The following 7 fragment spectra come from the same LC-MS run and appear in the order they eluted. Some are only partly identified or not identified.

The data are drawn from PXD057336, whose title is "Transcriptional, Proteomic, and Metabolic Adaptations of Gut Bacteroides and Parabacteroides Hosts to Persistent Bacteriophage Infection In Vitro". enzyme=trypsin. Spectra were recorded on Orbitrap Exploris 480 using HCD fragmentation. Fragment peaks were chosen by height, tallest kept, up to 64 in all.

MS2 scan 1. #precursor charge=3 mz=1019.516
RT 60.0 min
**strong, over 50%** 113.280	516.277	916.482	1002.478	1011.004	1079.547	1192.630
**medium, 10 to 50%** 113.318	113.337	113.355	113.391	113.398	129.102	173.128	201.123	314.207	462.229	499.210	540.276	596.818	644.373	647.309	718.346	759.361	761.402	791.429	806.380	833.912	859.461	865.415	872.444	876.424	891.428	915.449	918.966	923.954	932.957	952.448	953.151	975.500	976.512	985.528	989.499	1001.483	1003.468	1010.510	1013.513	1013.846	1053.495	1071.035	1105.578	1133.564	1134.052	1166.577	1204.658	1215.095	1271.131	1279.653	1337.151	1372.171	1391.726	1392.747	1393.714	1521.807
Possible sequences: unidentified

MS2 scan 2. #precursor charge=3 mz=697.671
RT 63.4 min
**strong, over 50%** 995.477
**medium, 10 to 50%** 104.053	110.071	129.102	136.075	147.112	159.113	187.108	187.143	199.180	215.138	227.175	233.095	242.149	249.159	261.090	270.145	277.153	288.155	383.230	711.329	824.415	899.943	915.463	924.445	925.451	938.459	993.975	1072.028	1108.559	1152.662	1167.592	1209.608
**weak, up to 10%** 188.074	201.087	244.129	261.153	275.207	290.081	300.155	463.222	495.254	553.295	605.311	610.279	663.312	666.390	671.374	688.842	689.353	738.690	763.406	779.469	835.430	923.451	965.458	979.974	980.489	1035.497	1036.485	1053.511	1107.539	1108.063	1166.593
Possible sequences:
#1 MEC[Carbamidomethyl]EMEKPYILIYDKK isolated at M+1: confident
Ion assignments:
| m/z | ion |
|---|---|
| 104.053 | imm M |
| 129.102 | y1-H2O |
| 136.075 | imm Y |
| 147.112 | y1 |
| 187.108 | y3-NH3(2+) |
| 233.095 | a2 |
| 261.090 | b2 |
| 275.207 | y2 |
| 277.153 | y4(2+) |
| 553.295 | y4 |
| 666.390 | y5 |
| 779.469 | y6 |
| 915.463 | y14(2+) |
| 979.974 | y15(2+) |
| 1152.662 | y9 |

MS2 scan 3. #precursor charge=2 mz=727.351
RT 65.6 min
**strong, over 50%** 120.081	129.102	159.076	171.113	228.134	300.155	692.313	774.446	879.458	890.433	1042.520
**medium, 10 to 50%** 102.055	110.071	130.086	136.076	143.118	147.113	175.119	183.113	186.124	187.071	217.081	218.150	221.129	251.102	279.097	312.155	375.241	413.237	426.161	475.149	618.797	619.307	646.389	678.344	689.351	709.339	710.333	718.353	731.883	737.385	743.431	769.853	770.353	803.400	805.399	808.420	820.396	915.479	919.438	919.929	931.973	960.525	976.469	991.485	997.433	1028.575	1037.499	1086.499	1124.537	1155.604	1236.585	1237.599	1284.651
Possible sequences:
#1 DTISFSNN[Deamidated]AIQSR: likely
#2 DTISFSNNAIQ[Deamidated]SR: unlikely
Ion assignments under the best match:
| m/z | ion |
|---|---|
| 120.081 | imm F |
| 175.119 | y1 |
| 217.081 | b2 |
| 312.155 | b3-H2O |
| 619.307 | y11(2+) |
| 689.351 | y6 |
| 718.353 | parent-H2O(2+) |
| 803.400 | y7 |
| 890.433 | y8 |
| 1037.499 | y9 |
| 1124.537 | y10 |
| 1237.599 | y11 |

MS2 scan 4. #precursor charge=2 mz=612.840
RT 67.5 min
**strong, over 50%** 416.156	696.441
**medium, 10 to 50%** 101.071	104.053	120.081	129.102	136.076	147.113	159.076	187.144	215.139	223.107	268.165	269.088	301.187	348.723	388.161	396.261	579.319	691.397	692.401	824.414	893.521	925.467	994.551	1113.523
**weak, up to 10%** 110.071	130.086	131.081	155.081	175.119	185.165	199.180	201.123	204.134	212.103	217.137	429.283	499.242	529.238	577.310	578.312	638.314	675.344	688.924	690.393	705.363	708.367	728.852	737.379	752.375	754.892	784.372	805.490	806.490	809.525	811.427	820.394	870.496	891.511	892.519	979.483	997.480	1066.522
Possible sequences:
#1 N[Ammonia-loss]NGFIPGIKPGK: unlikely
#2 NN[Ammonia-loss]GFIPGIKPGK: unlikely
Ion assignments under the best match:
| m/z | ion |
|---|---|
| 120.081 | imm F |
| 129.102 | y1-H2O |
| 130.086 | y1-NH3 |
| 147.113 | y1 |
| 204.134 | y2 |
| 268.165 | int IPG |
| 269.088 | b3 |
| 301.187 | y3 |
| 348.723 | y7(2+) |
| 388.161 | a4 |
| 396.261 | int PGIK |
| 416.156 | b4 |
| 429.283 | y4 |
| 529.238 | b5 |
| 696.441 | y7 |
| 809.525 | y8 |

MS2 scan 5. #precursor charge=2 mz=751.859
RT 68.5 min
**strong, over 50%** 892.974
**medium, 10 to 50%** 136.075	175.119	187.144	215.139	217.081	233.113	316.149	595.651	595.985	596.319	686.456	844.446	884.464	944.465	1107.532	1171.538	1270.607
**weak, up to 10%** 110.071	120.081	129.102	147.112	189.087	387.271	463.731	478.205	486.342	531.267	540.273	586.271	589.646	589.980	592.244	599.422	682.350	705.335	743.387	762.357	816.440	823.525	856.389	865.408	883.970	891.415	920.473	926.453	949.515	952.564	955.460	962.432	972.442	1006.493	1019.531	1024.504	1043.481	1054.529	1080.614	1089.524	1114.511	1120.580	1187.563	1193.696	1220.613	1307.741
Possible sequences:
#1 TDVYENLHAAGVVD: confident
Ion assignments:
| m/z | ion |
|---|---|
| 110.071 | imm H |
| 136.075 | imm Y |
| 189.087 | a2 |
| 217.081 | b2 |
| 233.113 | y2 |
| 316.149 | b3 |
| 478.205 | b8-NH3(2+) |
| 586.271 | b11(2+) |
| 972.442 | b8 |
| 1006.493 | y10-H2O |
| 1024.504 | y10 |
| 1043.481 | b9 |
| 1114.511 | b10 |
| 1171.538 | b11 |
| 1187.563 | y11 |
| 1270.607 | b12 |

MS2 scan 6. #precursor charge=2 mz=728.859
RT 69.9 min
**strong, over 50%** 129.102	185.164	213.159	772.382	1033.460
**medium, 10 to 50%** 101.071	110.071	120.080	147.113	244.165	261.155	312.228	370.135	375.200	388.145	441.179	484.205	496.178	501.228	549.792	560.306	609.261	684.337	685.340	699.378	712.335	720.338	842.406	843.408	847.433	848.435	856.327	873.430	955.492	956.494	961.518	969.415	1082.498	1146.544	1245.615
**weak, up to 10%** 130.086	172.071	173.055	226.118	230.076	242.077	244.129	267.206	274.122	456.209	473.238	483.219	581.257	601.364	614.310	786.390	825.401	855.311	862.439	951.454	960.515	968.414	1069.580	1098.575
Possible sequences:
#1 DGSQLIGTPPMDPK isolated at M+1: confident
Species: Bacteroides intestinalis
Ion assignments:
| m/z | ion |
|---|---|
| 101.071 | imm Q |
| 129.102 | y1-H2O |
| 130.086 | y1-NH3 |
| 147.113 | y1 |
| 173.055 | b2 |
| 242.077 | b3-H2O |
| 244.165 | y2 |
| 370.135 | b4-H2O |
| 388.145 | b4 |
| 441.179 | int PPMD |
| 473.238 | a5 |
| 483.219 | b5-H2O |
| 484.205 | b5-NH3 |
| 501.228 | b5 |
| 614.310 | b6 |
| 684.337 | y6 |
| 685.340 | y6 13C |
| 772.382 | b8 |
| 842.406 | y8 |
| 843.408 | y8 13C |
| 955.492 | y9 |
| 956.494 | y9 13C |

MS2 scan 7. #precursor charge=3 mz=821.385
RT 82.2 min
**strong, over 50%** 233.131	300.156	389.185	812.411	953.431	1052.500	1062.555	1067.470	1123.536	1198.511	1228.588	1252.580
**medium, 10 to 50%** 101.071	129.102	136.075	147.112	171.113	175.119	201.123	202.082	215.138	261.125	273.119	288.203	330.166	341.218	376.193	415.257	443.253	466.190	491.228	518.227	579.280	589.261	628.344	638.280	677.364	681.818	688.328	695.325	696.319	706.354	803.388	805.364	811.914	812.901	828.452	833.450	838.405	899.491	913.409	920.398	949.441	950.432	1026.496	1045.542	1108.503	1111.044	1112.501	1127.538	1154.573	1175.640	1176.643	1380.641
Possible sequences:
#1 DRAYTVENYLQDC[Carbamidomethyl]GVSPAQFK isolated at M+1: likely
Ion assignments:
| m/z | ion |
|---|---|
| 101.071 | imm Q |
| 129.102 | y1-H2O |
| 136.075 | imm Y |
| 147.112 | y1 |
| 677.364 | y6 |
| 706.354 | b6 |
| 805.364 | y14-NH3(2+) |
| 833.450 | y8 |
| 949.441 | b8 |
| 1108.503 | y10 |
| 1112.501 | b9 |